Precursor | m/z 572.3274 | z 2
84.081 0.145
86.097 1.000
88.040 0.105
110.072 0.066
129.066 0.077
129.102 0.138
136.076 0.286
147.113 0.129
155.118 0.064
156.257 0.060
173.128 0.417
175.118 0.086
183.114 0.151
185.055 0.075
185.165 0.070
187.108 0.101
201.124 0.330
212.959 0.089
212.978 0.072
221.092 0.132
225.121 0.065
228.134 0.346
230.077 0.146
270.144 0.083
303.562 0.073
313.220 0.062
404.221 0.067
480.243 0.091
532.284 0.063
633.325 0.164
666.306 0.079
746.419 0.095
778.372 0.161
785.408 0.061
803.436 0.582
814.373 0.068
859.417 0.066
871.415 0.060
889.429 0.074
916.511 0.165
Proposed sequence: AGVIGLTQSAAR, confident
PTMs: none; Calculated monoisotopic mass: 1142.6408 Da; Error: -0.5 ppm; Explained intensity: 43%; Backbone bonds with an ion: 8 of 11; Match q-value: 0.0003; Protein: (3R)-3-hydroxyacyl-CoA dehydrogenase (HSD17B8, A0AAF6DLJ3); Position in protein: 179-190; Observed mass: 1142.640 Da; Residues the ladder does not order: A1-G2, S9-A11
Peak assignments: imm L/I = 86.097 | y8 = 803.436 | b3 = 228.134 | y9 = 916.511 | y6 = 633.325 | y7 = 746.419 | y1 = 175.118 | b2 = 129.066 | y4 = 404.221 | y5 = 532.284

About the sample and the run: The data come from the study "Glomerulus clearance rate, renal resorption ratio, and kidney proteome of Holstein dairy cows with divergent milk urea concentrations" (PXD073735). The biological source of the sample is Bos taurus. Proteolysis was carried out with trypsin. The instrument in this experiment was Q Exactive HF.